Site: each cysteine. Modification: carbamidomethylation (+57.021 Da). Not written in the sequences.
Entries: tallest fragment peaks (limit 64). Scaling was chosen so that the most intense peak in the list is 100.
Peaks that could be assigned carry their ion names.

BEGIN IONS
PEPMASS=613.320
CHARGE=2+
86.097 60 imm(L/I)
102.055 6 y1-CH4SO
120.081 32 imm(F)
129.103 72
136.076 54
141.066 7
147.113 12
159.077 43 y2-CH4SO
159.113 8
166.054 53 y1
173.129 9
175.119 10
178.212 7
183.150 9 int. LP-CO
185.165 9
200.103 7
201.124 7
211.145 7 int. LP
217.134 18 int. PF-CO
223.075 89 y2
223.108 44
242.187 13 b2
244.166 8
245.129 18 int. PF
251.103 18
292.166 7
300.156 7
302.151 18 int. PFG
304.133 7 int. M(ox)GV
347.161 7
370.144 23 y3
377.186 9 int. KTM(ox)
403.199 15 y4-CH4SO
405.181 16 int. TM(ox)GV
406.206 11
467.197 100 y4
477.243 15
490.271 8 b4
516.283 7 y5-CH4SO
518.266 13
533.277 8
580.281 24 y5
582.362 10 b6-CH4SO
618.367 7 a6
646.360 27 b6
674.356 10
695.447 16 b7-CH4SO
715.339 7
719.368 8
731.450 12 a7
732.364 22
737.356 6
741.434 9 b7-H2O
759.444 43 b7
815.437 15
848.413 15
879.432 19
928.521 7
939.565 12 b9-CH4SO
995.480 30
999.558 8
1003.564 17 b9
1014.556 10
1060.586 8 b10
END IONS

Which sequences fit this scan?
LKTM(ox)GVLPFGM(ox)
Conf.: secure

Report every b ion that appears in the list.
b2, b4, b6, b7, b9 and b10.

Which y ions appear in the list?
y1, y2, y3, y4 and y5.